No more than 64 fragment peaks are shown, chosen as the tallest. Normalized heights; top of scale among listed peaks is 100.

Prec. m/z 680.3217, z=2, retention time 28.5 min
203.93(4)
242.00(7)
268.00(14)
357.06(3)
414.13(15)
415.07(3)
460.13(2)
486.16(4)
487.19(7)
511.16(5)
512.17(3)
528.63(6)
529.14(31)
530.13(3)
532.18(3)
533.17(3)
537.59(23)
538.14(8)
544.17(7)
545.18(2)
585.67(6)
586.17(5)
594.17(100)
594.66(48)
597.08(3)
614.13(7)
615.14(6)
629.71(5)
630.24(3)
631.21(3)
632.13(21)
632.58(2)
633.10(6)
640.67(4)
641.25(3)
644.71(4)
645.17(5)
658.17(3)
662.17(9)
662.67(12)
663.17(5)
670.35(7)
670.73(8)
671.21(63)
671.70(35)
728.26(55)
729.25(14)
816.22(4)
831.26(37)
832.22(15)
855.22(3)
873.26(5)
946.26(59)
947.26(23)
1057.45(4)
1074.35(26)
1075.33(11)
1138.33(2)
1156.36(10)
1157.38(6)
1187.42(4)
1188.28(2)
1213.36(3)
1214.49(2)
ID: ATLQDCPSGPWGK [99%]
PTMs: none
Formula: C59H90N16O19S
Monoisotopic mass: 1358.6289 Da
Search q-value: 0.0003
Protein match: CD5 antigen-like (CD5L, O43866)
Observed mass: 1358.629 Da
Specificity: one end was not made by the enzyme
Annotation: 594.17 (y11++) | 671.21 (p-H2O++) | 946.26 (y9) | 728.26 (y7) | 831.26 (y8) | 529.14 (b5) | 1074.35 (y10) | 947.26 (y9 13C) | 537.59 (y10++) | 632.13 (b6) | 414.13 (b4) | 832.22 (y8 13C) | 729.25 (b7) | 268.00 (b3-H2O) | 1075.33 (y10 13C) | 1156.36 (b11) | 487.19 (y4) | 544.17 (y5) | 1157.38 (b11 13C) | 873.26 (b9) | 511.16 (b5-H2O) | 644.71 (y12++) | 203.93 (y2) | 1187.42 (y11) | 816.22 (b8) | 530.13 (b5 13C) | 1213.36 (b12) | 415.07 (b4 13C) | 855.22 (b9-H2O) | 545.18 (y5 13C) | 1214.49 (b12 13C) | 1138.33 (b11-H2O) | 1188.28 (y11 13C)

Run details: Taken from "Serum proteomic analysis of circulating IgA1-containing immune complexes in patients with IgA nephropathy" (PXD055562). organism=Homo sapiens. The study asks which serum proteins travel with IgA1 in circulating immune complexes in IgA nephropathy. Serum IgA1 from patients and healthy controls was purified and separated by size exclusion chromatography into three molecular forms: immune complexes, polymeric IgA1 and monomeric IgA1. Each form was proteolytically digested and its proteome profiled by LC-MS. The enzyme used for digestion was trypsin. Mass spectrometer LTQ Orbitrap Velos, fragmentation CID. Fragment tolerance: 0.5 m/z.